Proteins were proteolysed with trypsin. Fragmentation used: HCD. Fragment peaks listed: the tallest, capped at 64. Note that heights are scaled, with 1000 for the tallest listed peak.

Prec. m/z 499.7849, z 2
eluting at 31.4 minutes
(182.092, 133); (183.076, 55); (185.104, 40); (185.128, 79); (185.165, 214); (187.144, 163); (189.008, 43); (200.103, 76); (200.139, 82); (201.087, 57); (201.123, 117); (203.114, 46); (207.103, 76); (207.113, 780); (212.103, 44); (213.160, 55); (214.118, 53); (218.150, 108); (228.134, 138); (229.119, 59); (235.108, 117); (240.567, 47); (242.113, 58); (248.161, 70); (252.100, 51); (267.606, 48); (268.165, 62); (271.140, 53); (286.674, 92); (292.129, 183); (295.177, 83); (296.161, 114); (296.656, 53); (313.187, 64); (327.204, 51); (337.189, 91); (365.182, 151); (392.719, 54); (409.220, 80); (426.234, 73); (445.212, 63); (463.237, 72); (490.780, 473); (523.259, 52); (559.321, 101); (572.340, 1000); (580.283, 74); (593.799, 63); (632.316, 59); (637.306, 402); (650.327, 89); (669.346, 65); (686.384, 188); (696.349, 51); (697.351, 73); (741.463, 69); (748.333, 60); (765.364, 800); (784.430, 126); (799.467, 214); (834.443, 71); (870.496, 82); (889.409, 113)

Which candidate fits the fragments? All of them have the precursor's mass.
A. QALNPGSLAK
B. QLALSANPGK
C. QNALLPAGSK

The answer is A, QALNPGSLAK.

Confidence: 0.99
Explained peaks:
572.340  y6
490.780  p-H2O++
799.467  y8
686.384  y7
182.092  b2-H2O
201.123  y2-NH3
296.161  b3-NH3
218.150  y2
286.674  y6++
650.327  b7-H2O
295.177  b3-H2O
200.139  y2-H2O
870.496  y9
409.220  b4-H2O
200.103  b2
426.234  internal-PGSLA
834.443  b9-H2O
313.187  b3
242.113  internal-PGS
183.076  b2-NH3